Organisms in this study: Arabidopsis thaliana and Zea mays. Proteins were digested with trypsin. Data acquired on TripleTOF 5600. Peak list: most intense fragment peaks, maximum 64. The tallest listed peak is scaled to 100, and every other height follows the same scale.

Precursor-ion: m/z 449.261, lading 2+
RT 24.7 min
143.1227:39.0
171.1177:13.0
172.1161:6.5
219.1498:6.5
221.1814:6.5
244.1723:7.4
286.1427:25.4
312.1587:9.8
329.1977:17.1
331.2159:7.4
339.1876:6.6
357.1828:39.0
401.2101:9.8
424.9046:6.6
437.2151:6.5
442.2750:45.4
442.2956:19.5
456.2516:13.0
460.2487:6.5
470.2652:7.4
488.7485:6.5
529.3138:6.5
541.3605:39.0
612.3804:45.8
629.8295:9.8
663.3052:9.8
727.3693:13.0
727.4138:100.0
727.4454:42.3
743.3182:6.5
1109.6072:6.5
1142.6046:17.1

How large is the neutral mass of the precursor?
Subtract 1.00728 from the m/z and multiply the result by 2: 896.507 Da.

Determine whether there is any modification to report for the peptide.
None.

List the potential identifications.
AVDAVLGPR
Confidence: 0.99

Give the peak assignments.
727.4138 is y7 | 612.3804 is y6 | 442.2750 is y4 | 143.1227 is a2 | 357.1828 is b4 | 541.3605 is y5 | 286.1427 is b3 | 329.1977 is y3 | 171.1177 is b2 | 456.2516 is b5 | 312.1587 is y3-NH3